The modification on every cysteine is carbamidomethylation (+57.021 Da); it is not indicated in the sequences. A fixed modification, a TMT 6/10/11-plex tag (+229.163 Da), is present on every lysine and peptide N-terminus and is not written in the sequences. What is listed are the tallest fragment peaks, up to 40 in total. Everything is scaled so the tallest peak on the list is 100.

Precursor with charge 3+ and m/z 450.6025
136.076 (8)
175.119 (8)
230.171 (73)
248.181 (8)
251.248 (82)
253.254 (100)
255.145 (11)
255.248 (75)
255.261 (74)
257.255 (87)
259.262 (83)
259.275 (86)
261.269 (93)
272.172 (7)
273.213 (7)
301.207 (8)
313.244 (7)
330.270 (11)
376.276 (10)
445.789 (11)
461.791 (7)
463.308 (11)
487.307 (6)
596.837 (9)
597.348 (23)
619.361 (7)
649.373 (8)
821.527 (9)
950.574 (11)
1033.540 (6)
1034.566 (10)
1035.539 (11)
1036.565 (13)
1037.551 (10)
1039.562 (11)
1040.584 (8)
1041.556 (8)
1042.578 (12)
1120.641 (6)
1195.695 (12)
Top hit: AYKEQPR, strong
Modifications: only the fixed ones; Error: -0.9 ppm; Matched intensity: 13%; Backbone bonds with an ion: 5 of 6; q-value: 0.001; Protein: ABC-type glutathione-S-conjugate transporter (MGAL_10B069087, A0A8B6BQI9); Residues: 1194-1200; Order not fixed by the main ion series: Y2-K3
Fragment matches:
ion	m/z
y1	175.12
y2	272.17
b1	301.21
b3	821.53
b4	950.57
y2-NH3	255.15
a1	273.21
imm. Y	136.08
intact tag	230.17

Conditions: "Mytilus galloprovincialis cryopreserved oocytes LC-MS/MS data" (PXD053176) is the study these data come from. In terms of species, the sample is from Mytilus galloprovincialis. Recorded for this sample: material: oocytes; multiplexed conditions: seawater control, DMSO 1.5 M, ethylene glycol 1.5 M, each cryoprotectant with flash freezing or monitored slow freezing; fraction: 4. Digested with trypsin. Acquisition instrument: LTQ Orbitrap Elite.